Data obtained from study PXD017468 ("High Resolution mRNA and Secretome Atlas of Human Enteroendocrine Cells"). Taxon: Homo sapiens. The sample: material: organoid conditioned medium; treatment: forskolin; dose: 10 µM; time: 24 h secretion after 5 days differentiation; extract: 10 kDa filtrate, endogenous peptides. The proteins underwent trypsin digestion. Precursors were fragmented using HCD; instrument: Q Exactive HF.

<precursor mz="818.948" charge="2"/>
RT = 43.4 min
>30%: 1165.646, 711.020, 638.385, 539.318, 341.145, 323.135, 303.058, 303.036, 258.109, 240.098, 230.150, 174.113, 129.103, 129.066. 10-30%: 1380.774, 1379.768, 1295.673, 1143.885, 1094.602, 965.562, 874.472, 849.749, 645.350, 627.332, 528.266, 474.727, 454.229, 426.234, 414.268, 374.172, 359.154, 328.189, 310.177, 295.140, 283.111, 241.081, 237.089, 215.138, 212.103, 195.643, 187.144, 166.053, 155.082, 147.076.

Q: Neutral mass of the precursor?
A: 1635.881 Da, the result of (m/z minus 1.00728) times 2.

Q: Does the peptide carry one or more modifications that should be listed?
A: No.

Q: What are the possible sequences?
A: EQTIAEDLVVTKYK (0.99)

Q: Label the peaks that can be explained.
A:
| m/z | ion |
|---|---|
| 129.103 | y1-H2O |
| 240.098 | b2-H2O |
| 241.081 | b2-NH3 |
| 258.109 | b2 |
| 310.177 | y2 |
| 328.189 | int(DLV) |
| 341.145 | b3-H2O |
| 359.154 | b3 |
| 454.229 | b4-H2O |
| 539.318 | y4 |
| 638.385 | y5 |
| 965.562 | y8 |
| 1094.602 | y9 |
| 1165.646 | y10 |
| 1379.768 | y12 |
| 1380.774 | y12 M+1 |

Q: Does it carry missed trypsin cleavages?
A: The number of missed sites is 1: after K12.

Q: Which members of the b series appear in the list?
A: b2 and b3.

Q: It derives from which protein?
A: Proliferation-associated protein 2G4 (PA2G4, Q9UQ80), residues 9 to 22.

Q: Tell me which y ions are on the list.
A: y2, y4, y5, y8, y9, y10 and y12.